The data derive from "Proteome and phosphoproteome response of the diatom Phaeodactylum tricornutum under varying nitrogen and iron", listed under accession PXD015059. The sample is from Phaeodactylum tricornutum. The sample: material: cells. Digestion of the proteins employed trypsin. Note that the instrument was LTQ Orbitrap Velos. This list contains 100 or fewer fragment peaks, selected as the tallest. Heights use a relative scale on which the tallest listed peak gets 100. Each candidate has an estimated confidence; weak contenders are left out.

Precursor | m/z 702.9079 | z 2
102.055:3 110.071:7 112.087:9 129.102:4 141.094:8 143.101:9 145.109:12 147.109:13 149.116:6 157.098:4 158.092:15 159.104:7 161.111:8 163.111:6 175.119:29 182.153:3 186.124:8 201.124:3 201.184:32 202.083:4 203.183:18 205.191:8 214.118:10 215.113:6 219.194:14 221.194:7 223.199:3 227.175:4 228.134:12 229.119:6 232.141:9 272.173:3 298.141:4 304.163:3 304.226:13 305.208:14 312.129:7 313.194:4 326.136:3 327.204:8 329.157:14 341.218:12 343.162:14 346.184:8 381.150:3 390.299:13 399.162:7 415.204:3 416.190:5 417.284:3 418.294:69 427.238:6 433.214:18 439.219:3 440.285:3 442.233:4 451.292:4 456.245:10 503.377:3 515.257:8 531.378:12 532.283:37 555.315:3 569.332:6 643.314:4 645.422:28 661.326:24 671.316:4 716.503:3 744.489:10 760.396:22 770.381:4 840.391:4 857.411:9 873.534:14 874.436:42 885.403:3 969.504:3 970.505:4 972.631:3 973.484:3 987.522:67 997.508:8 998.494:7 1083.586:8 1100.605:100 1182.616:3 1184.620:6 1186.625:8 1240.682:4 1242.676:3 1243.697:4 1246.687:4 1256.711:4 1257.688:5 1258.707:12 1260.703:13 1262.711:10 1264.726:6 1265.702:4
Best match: [iTRAQ8plex]-LLNVEVSNGR
Conf.: 0.99
Formula: C53[13C]7H105N18[15N]O19
Calculated monoisotopic mass: 1403.8039 Da
Error: -1.9 ppm
Matched intensity: 52%
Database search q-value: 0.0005
Protein's organism: Phaeodactylum tricornutum
Residues whose order the peaks leave open: none
Fragment ions:
b_1+	418.294
y_9+	987.522
y_8+	874.436
y_5+	532.283
y_1+	175.119
b_3+	645.422
y_6+	661.326
y_7+	760.396
y_4+	433.214
y_1-NH3+	158.092
b_5+	873.534
internal-NVE	343.162
y_3-NH3+	329.157
a_1+	390.299
b_2+	531.378
internal-LN	228.134
internal-LNVE	456.245
b_4+	744.489
internal-NV	214.118
y_2+	232.141
y_8-NH3+	857.411
imm R-NH3	112.087
y_3+	346.184
internal-LNV	327.204
internal-NV-CO	186.124
y_5-NH3+	515.257
y_2-NH3+	215.113
internal-VE	229.119
y_4-NH3+	416.190
y_9-NH3+	970.505
y_6-H2O+	643.314
internal-SN	202.083
y_9-H2O+	969.504
internal-VE-CO	201.124
imm E	102.055
y_4-H2O+	415.204